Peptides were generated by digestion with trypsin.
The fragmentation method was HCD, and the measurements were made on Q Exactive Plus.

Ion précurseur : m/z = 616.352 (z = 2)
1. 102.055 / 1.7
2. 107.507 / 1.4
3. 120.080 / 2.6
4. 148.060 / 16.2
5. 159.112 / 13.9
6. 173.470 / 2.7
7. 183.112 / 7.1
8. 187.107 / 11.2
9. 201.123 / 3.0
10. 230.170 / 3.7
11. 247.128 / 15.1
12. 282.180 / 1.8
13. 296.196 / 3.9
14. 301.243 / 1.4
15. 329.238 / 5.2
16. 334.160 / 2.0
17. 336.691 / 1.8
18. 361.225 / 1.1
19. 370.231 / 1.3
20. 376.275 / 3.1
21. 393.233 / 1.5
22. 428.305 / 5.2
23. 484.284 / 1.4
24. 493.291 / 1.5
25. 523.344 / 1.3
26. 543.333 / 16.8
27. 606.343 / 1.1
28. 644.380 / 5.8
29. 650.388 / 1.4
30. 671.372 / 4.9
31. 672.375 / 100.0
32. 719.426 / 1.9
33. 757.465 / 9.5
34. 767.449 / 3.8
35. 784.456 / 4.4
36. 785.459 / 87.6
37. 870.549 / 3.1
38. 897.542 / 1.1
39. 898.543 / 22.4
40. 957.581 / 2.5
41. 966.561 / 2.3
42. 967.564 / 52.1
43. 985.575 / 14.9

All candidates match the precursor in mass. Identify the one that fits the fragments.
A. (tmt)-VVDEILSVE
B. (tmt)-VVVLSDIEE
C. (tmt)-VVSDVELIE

A.

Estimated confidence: 99%
Peak assignments: 148.060: y1, 247.128: y2, 334.160: y3, 329.238: b1, 428.305: b2, 543.333: b3, 672.375: b4, 785.459: b5, 898.543: b6, 985.575: b7, 767.449: b5-H2O, 967.564: b7-H2O, 301.243: a1, 644.380: a4, 757.465: a5, 870.549: a6, 957.581: a7, 159.112: int SV-CO, 183.112: int LS-H2O, 187.107: int SV, 201.123: int LS, 102.055: imm E, 230.170: whole tag